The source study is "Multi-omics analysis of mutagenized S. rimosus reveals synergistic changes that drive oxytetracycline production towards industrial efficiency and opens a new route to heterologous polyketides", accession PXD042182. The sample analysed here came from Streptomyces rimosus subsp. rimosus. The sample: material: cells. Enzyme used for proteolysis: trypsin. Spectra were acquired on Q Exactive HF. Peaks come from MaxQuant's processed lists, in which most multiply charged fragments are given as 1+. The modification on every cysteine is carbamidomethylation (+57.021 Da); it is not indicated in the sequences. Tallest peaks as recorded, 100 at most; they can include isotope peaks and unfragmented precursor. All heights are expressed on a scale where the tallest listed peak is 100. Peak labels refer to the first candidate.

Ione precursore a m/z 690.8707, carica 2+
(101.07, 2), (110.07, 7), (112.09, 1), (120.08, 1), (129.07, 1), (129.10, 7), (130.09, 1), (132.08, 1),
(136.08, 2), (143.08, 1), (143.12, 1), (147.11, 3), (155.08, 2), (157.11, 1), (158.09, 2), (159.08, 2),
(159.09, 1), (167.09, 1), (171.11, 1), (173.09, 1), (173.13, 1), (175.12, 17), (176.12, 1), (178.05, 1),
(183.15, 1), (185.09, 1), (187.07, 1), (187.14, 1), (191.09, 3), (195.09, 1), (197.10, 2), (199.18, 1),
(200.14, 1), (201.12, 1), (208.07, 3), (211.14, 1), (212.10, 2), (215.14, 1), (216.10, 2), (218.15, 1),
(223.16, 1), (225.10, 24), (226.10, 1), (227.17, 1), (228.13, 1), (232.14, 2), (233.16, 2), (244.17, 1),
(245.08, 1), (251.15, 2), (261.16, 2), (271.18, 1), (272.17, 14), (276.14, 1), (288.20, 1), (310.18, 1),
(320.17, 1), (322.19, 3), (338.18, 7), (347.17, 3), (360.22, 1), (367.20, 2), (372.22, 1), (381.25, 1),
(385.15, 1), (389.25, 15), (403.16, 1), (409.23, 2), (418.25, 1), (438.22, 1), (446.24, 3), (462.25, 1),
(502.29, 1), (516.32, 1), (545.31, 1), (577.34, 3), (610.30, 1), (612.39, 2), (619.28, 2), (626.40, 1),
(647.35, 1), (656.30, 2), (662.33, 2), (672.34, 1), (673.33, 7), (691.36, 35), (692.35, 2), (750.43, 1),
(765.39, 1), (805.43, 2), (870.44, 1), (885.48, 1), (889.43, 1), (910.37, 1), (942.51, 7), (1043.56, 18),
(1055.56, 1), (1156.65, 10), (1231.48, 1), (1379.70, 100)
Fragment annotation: b2 (225.10); y11 (1043.56); y1 (175.12); y12 (1156.65); immonium H (110.07); y10 (942.51); b3 (338.18); a2 (197.10); TGG internal (216.10); y1-NH3 (158.09); GGL internal (228.13); y1-H2O (157.11); immonium R-NH3 (112.09); y1 isotope (176.12); b7 (610.30); b3-H2O (320.17); y13 2+ (647.35); b2 isotope (226.10)
Call: SHITGGGLANNLAR
Reliability: very likely
Modifications: none; Chemical formula: C57H97N21O19; Precursor mass error: -0.1 ppm; Explained intensity: 27%; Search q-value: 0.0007; Source protein: Phosphoribosylformylglycinamidine cyclo-ligase (purM, A0ABY3Z876); Neutral mass: 1379.727 Da; Peptide ends: one end was not made by the enzyme; Order taken from the database: L8-A13